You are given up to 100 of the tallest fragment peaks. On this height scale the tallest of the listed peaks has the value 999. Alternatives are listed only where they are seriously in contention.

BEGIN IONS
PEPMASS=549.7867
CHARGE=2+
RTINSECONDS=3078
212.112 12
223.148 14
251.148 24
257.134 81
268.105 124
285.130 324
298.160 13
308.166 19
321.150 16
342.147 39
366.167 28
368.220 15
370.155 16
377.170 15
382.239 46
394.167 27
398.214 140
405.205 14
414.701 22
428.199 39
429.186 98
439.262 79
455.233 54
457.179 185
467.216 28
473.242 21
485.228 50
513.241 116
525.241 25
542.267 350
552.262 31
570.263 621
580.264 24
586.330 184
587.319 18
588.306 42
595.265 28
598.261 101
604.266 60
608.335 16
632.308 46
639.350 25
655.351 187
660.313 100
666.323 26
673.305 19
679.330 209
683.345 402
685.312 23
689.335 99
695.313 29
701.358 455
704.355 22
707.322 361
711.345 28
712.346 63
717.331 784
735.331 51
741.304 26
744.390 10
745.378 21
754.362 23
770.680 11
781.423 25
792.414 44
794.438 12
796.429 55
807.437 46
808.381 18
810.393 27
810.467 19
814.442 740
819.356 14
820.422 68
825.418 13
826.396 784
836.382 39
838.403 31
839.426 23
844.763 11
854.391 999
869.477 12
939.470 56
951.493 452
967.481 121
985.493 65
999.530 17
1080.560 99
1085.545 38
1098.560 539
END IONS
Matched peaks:
- y3 +HIL, 382.239
- y4 +G, 439.262
- y5 +F, 586.330
- y6 +D, 701.358
- y7 +I, 814.442
- y8 +H, 951.493
- b2 +FH, 285.130
- b3 +I, 398.214
- b4 +D, 513.241
- b5 +F, 660.313
- b6 +G, 717.331
- b7 +H, 854.391
- b8 +I, 967.481
- y6-H2O, 683.345
- y7-H2O, 796.429
- b7-H2O, 836.382
- a5, 632.308
- a6, 689.335
- a7, 826.396
- a8, 939.470
- p, 1098.560
- internal-HI, 251.148
- internal-GHI, 308.166
- internal-FGHI, 455.233
- internal-DFGH, 457.179
Best hit: FHIDFGHIL, secure, 99%
Elemental formula: C54H75N13O12
Theoretical neutral mass: 1097.5658 Da
Matched intensity: 65%
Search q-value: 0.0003
Precursor neutral mass: 1097.559 Da

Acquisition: Biological source: Homo sapiens. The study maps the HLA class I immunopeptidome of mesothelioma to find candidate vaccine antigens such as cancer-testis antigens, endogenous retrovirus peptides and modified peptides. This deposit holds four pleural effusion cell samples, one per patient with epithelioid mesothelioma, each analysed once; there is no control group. The sample: material: pleural effusion cells; clinical group: epithelioid malignant pleural mesothelioma; extract: HLA class I peptides (W6/32 immunoprecipitation). A protease was not used on the sample before the peptides were measured. These spectra were measured on Bruker Daltonics timsTOF series.